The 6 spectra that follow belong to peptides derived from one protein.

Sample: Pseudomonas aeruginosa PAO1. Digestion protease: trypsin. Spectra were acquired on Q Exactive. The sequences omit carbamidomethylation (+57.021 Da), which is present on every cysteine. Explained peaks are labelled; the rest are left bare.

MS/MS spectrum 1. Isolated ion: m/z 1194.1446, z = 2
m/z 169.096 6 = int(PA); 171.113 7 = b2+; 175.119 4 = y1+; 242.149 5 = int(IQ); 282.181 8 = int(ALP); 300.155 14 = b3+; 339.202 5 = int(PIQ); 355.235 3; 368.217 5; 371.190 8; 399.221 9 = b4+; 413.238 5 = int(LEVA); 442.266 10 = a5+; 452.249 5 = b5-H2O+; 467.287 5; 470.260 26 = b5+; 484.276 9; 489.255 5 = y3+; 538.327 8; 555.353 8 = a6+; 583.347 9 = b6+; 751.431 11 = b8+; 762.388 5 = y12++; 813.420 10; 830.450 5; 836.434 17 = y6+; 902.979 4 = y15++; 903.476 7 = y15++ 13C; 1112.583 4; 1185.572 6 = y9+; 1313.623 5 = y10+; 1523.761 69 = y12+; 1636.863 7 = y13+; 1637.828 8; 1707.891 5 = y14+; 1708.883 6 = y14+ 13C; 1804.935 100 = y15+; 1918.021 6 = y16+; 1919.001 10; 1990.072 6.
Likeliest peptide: GLEVALPALPIQYADYALWQR (confident, 99%)

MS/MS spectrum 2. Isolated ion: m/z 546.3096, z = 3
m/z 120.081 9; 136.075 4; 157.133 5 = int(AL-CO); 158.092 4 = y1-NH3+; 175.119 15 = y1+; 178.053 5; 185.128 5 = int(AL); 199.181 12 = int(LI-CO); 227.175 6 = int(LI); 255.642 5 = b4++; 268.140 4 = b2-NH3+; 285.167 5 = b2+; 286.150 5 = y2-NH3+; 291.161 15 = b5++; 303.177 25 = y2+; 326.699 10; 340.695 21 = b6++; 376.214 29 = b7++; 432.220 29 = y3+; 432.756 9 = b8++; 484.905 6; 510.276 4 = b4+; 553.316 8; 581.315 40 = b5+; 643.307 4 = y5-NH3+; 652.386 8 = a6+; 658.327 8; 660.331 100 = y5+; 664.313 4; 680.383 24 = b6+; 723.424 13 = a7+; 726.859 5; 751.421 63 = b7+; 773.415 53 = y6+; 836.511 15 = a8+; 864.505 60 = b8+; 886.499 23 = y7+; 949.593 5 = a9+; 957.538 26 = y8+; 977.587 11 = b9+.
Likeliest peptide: QRPQAVALILDEQR (confident, 98%)

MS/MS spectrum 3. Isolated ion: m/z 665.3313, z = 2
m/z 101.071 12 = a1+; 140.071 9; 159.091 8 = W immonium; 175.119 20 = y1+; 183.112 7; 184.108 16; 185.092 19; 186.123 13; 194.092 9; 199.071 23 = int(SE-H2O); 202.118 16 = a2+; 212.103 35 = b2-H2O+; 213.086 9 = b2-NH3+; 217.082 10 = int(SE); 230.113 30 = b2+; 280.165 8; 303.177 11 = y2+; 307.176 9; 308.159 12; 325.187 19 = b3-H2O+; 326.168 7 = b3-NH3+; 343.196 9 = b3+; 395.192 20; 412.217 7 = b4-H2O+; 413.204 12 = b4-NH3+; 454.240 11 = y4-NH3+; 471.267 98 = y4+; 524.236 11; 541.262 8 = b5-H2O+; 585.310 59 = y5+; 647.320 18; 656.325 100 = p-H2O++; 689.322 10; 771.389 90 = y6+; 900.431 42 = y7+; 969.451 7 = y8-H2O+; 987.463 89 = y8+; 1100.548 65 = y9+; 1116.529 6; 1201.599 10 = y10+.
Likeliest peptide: QTLSEWNPAQR (confident, 99%)

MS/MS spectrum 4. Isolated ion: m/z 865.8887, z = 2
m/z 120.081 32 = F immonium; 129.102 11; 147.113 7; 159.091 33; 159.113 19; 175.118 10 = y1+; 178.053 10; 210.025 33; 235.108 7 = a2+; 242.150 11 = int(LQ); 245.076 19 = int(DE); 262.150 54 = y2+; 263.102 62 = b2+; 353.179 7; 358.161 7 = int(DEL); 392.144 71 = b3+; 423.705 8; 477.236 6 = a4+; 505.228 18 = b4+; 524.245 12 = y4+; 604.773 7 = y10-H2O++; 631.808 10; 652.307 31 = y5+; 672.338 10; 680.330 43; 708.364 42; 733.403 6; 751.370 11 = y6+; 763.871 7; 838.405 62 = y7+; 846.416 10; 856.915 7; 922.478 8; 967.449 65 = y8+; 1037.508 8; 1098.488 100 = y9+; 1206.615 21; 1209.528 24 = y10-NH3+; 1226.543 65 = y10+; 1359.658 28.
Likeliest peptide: FDELQMESVQFDSR (confident, 99%)

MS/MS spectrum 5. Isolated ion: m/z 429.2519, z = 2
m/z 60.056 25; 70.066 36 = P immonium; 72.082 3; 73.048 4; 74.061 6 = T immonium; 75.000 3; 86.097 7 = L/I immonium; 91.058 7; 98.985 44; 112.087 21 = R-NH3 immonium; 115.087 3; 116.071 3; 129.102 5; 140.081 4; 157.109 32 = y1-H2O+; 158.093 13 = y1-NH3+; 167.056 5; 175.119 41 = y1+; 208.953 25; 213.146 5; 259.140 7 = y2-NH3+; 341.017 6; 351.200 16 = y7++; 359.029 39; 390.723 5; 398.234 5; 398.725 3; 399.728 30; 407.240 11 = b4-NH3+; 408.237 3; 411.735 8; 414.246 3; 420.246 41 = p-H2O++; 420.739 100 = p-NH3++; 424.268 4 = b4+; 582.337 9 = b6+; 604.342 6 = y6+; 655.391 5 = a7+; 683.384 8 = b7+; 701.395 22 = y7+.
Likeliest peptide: RPGLSATR (confident, 99%)

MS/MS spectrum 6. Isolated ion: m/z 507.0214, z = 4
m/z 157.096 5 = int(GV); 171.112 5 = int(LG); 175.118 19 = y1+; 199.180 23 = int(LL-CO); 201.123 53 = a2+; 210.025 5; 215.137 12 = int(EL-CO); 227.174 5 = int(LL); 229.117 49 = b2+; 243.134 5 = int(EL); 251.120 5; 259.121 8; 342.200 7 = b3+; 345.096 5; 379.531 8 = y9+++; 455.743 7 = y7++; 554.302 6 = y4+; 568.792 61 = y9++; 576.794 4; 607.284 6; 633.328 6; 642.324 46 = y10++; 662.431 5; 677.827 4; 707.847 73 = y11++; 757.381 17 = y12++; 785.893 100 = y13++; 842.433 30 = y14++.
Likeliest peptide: VELLGVMFPERAEHIER (confident, 99%)

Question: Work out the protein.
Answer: Pyoverdine synthetase D (pvdD, Q9I182).